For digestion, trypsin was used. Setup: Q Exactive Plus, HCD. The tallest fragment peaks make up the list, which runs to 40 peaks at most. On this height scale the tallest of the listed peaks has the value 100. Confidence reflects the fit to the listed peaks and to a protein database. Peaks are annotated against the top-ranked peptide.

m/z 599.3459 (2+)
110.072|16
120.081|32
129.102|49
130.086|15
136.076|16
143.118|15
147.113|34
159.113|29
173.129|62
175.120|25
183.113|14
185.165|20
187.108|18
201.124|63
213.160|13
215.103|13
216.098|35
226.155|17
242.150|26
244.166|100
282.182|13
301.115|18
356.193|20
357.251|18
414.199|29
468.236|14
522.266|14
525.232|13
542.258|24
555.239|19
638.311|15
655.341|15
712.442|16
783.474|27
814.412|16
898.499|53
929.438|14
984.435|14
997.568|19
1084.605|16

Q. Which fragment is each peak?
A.
129.102 y1-H2O+
130.086 y1-NH3+
147.113 y1+
159.113 int SV-CO
173.129 a2+
183.113 b2-H2O+
187.108 int SV
201.124 b2+
215.103 int VD
226.155 y2-H2O+
242.150 int LQ
244.166 y2+
282.182 b3-H2O+
301.115 int DAN
356.193 int NLQ
357.251 y3+
414.199 int DANL
712.442 y6+
783.474 y7+
898.499 y8+
997.568 y9+
1084.605 y10+

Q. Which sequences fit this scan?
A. LSVDANLQIPK (0.99)

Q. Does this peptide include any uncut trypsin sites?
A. None present.

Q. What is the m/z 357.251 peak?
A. Ion y3+ is the peak at m/z 357.251: the last 3 residues (IPK), charge 1+.

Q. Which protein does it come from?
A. Pre-mRNA cleavage complex 2 protein Pcf11 (PCF11, O94913), residues 644 to 654.